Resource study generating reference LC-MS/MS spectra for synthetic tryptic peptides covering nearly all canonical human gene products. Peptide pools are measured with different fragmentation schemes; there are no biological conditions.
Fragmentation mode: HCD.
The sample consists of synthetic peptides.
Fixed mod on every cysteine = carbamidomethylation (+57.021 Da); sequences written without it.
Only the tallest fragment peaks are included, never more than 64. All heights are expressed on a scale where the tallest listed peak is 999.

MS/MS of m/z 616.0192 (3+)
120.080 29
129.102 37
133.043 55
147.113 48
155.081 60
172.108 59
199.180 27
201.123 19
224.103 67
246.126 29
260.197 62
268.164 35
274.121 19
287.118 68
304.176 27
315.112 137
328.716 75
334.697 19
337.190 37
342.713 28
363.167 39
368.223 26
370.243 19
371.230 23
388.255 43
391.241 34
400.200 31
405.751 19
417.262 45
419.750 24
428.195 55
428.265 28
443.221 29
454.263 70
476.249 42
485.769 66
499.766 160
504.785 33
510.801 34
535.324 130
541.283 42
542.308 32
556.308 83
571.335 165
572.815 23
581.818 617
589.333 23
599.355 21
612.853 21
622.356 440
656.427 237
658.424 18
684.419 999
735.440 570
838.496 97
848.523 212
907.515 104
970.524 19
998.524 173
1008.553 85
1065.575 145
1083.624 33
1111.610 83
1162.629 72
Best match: FRIPGLPGCILSFQLK
Confidence: 99%
Other contenders: -
Modifications: only the fixed ones
Formula: C87H140N22O20S
Calculated monoisotopic mass: 1845.0335 Da
Precursor error: +1.2 ppm
Explained intensity: 86%
Bonds covered: 13 of 15
Neutral mass: 1845.036 Da
Stretches of unproven order: F1-R2, P4-G5
Interpreted peaks: 120.080 immonium F, 129.102 y1-H2O, 133.043 immonium C(cam), 147.113 y1, 155.081 internal PG, 201.123 internal LS, 246.126 internal CI-CO, 260.197 y2, 268.164 y4++, 274.121 internal CI, 304.176 b2, 315.112 internal PGC, 342.713 b6++, 363.167 internal SFQ, 368.223 y6++, 370.243 y3-H2O, 371.230 y3-NH3, 388.255 y3, 391.241 b7++, 417.262 b3, 419.750 b8++, 428.195 internal LPGC, 476.249 internal LSFQ, 499.766 b9++, 504.785 y8++, 535.324 y4, 541.283 internal PGCIL, 556.308 b10++, 571.335 b5, 572.815 y10-H2O++, 581.818 y10++, 612.853 b11++, 622.356 y5, 656.427 a6, 684.419 b6, 735.440 y6, 838.496 b8, 848.523 y7, 970.524 a9, 998.524 b9, 1008.553 y8, 1065.575 y9, 1111.610 b10, 1162.629 y10